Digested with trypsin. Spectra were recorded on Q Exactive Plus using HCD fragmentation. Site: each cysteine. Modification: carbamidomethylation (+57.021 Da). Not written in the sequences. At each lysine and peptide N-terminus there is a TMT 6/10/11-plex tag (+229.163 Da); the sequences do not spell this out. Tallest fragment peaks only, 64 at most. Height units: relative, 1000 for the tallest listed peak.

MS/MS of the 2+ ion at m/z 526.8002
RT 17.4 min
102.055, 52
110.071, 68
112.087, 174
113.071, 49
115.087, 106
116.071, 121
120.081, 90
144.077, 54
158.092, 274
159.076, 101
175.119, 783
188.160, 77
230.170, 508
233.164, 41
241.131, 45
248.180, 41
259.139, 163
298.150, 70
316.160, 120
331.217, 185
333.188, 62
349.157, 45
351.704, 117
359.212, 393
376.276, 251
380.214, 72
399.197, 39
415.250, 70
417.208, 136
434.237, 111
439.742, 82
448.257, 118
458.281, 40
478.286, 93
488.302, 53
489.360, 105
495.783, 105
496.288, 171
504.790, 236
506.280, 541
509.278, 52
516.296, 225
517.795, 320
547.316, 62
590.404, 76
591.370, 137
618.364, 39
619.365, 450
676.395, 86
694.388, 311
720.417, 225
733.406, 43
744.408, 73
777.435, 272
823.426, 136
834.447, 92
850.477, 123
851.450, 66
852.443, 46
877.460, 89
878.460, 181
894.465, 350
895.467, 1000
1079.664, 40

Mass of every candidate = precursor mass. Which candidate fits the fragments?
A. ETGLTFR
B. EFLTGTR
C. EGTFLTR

B
How many b and y ions does each candidate match? 3 for A, 10 for B and 4 for C.

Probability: 0.99
Ion assignments: imm E = 102.055; imm R-NH3 = 112.087; imm F = 120.081; y1-NH3 = 158.092; internal TG = 159.076; y1 = 175.119; intact tag = 230.170; y2-NH3 = 259.139; y3-NH3 = 316.160; a1 = 331.217; y3 = 333.188; b1 = 359.212; y4-NH3 = 417.208; y4 = 434.237; a2 = 478.286; b2 = 506.280; p-H2O^2 = 517.795; y5 = 547.316; a3 = 591.370; b3 = 619.365; y6 = 694.388; b4 = 720.417; b5 = 777.435